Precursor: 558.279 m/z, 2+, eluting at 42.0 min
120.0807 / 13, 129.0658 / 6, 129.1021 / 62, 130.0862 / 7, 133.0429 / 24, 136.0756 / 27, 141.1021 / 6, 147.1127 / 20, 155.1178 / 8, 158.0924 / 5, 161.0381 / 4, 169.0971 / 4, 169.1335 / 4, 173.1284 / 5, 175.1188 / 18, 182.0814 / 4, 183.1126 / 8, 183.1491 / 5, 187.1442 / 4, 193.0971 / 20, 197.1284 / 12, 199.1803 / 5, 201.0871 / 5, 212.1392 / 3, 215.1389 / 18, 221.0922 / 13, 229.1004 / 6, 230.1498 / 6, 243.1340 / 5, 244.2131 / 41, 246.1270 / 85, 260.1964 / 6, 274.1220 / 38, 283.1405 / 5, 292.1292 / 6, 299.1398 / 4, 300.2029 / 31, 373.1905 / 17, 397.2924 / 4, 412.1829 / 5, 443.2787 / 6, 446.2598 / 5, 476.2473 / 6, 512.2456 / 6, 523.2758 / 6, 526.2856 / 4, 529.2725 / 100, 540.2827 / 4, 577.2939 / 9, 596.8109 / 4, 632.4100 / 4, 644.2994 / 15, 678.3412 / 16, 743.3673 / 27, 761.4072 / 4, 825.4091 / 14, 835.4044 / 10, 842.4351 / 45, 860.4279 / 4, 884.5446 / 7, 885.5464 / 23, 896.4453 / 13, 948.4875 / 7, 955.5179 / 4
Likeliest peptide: C[Carbamidomethyl]LVVDPQER
Reliability: 99%
Elemental formula: C46H78N14O16S
Calculated monoisotopic mass: 1114.5441 Da
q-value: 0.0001
Stretches of unproven order: P6-E8
Annotation:
- 175.1188: y1
- 529.2725: y4
- 644.2994: y5
- 743.3673: y6
- 842.4351: y7
- 955.5179: y8
- 274.1220: b2
- 373.1905: b3
- 158.0924: y1-17
- 512.2456: y4-17
- 825.4091: y7-17
- 133.0429: a1
- 246.1270: a2

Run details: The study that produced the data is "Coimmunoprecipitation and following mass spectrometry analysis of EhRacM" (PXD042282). This one is from Entamoeba histolytica HM-1:IMSS. Recorded for this sample: strain: HM-1:IMSS; material: trophozoites; genotype: empty vector (pEhEx-HA mock); treatment: DSP crosslinking; medium: BIS medium; extract: anti-HA co-immunoprecipitation eluate. Proteolytic enzyme: trypsin. Note that the instrument was Orbitrap Fusion Lumos.